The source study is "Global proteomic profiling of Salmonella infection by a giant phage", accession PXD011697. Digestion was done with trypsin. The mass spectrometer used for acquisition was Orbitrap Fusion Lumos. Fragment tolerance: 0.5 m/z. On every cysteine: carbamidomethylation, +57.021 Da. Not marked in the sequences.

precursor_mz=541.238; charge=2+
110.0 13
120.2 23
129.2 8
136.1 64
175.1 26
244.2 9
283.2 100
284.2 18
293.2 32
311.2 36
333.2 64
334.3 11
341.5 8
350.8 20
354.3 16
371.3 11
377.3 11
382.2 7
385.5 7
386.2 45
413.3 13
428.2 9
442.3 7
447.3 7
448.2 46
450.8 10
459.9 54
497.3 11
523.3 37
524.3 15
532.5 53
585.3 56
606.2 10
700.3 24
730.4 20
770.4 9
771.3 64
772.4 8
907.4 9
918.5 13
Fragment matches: 283.2 is a2, 333.2 is y3, 771.3 is y7, 585.3 is y5, 459.9 is y8^2+, 532.5 is prec-H2O^2+, 448.2 is y4, 386.2 is y7^2+, 311.2 is b2, 293.2 is b2-H2O or y5^2+, 175.1 is y1, 700.3 is y6, 120.2 is Imm-F, 350.8 is y6^2+, 354.3 is a3, 110.0 is Imm-H, 918.5 is y8, 377.3 is y7-H2O^2+, 497.3 is b4, 450.8 is y8-H2O^2+, 907.4 is b8, 772.4 is y7 isotope, 382.2 is b3
Hits:
#1 YFADHN(+0.98)TGR | very high, 98%
Mods: deamidation on N6 | Calculated mass: 1080.4625 Da | Explained intensity: 74% | Backbone bonds with an ion: 7 of 8 | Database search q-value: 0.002 | Neutral mass: 1080.461 Da | Residues the ladder does not order: T7-G8